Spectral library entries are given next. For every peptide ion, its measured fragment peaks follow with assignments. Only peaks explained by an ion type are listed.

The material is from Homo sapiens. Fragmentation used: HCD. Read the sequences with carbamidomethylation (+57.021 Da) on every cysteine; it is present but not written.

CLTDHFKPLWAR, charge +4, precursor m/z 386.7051
110.073   51 <Imm-H>;
120.082   16 <Imm-F>;
133.044   25 <a1>;
159.093   24 <Imm-W>;
175.120   39 <y1>;
208.109   13 <y3-NH3^2+>;
246.129   56 <a2>;
246.158   58 <y2>;
253.095   14 <internal DH>;
274.125   8 <b2>;
276.173   10 <internal FK>;
285.137   8 <internal HF>;
321.692   25 <y5^2+>;
352.206   26 <y8^3+>;
354.143   14 <internal TDH>;
390.548   15 <y9^3+>;
424.230   35 <y10^3+>;
432.239   100 <y3>;
461.926   9 <y11^3+>;
501.214   9 <internal TDHF>;
527.805   19 <y8^2+>;
545.326   26 <y4>;
635.847   14 <y10^2+>;
642.377   68 <y5>;
770.468   10 <y6>;
917.542   12 <y7>
Posterior probability: 99%

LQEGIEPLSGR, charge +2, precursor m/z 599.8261
175.120   2 <y1>;
187.073   4 <internal EG>;
214.156   2 <a2>;
225.124   16 <b2-NH3>;
232.140   2 <y2>;
242.151   38 <b2>;
258.109   6 <internal QE>;
265.160   2 <y5^2+>;
300.157   3 <internal EGI>;
315.131   3 <internal QEG>;
319.174   6 <y3>;
354.168   2 <b3-NH3>;
371.194   7 <b3>;
411.189   7 <b4-NH3>;
428.216   5 <b4>;
432.257   2 <y4>;
512.286   3 <y5-NH3>;
513.306   3 <a5>;
529.312   51 <y5>;
534.280   14 <y10-H2O^2+>;
541.301   1 <b5>;
640.346   5 <y6-H2O>;
658.354   33 <y6>;
771.442   9 <y7>;
828.461   52 <y8>;
939.497   8 <y9-H2O>;
957.504   100 <y9>;
1068.536   11 <y10-NH3>;
1085.554   2 <y10>
Posterior probability: 99%